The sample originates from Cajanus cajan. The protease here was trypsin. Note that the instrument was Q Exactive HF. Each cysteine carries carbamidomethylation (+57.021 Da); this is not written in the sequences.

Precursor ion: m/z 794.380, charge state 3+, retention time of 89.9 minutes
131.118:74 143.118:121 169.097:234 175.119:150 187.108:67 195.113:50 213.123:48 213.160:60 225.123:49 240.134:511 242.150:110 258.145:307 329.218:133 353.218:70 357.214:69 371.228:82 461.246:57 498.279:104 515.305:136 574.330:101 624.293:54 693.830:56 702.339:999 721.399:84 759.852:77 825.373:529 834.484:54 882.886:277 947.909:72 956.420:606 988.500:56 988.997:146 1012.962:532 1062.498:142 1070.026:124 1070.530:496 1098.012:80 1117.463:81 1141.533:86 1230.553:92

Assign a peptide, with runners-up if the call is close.
#1 VSAVLFDMDGVLCNSEEPSRR 99%

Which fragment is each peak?
  702.339 y12++
  956.420 y16++
  1012.962 y17++
  825.373 y14++
  240.134 b3-H2O+
  258.145 b3+
  882.886 y15++
  169.097 b2-H2O+
  175.119 y1+
  1062.498 y18++
  515.305 y4+
  329.218 a4+
  498.279 y4-NH3+
  1230.553 y10-NH3+
  1141.533 y20++
  371.228 SAVL internal
  1117.463 y9-NH3+
  1098.012 y19++
  759.852 y13++
  947.909 y16-NH3++
  357.214 b4+
  187.108 b2+
  213.160 VL internal
  693.830 y12-NH3++
  624.293 y10++

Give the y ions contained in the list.
y1, y4, y10, y12, y13, y14, y15, y16, y17, y18, y19 and y20.

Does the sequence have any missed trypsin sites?
Missed sites: 1, after R20.